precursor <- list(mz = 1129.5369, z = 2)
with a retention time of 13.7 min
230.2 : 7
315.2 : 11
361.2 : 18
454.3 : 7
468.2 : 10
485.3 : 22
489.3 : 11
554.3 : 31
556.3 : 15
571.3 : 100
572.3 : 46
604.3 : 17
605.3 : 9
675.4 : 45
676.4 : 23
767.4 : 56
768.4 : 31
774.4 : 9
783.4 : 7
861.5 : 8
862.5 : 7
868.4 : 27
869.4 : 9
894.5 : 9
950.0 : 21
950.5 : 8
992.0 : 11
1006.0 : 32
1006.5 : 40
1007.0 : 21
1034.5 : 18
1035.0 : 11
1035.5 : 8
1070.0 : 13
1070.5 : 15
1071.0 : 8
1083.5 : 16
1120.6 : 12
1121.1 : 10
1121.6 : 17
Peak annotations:
b3	315.2
y4	361.2
y5	489.3
b5-NH3	554.3
b5	571.3
b5 isotope	572.3
y6	604.3
y7	675.4
y7 isotope	676.4
b7	767.4
b7 isotope	768.4
y8	774.4
y9	861.5
b8	868.4
b8 isotope	869.4
b10	1083.5
precursor-H2O++	1120.6
Call: QEGQQPVTSQEGQSVADQIGAT (strong)
Chemical formula: C91H148N28O39
Calculated monoisotopic mass: 2257.0458 Da
Precursor mass error: +5.9 ppm
Bond coverage: 11 of 21
Organism: Saccharomyces cerevisiae
Peptide ends: one end was not made by the enzyme

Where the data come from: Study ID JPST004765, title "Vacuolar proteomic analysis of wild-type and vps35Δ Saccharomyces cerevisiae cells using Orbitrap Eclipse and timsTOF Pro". In terms of species, the sample is from Saccharomyces cerevisiae. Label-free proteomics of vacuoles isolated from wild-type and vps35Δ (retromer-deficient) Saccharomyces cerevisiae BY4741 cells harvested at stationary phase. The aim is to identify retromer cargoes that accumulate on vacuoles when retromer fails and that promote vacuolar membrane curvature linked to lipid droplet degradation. The protease here was trypsin. Fragments were measured at unit resolution, so match them within 0.5 m/z.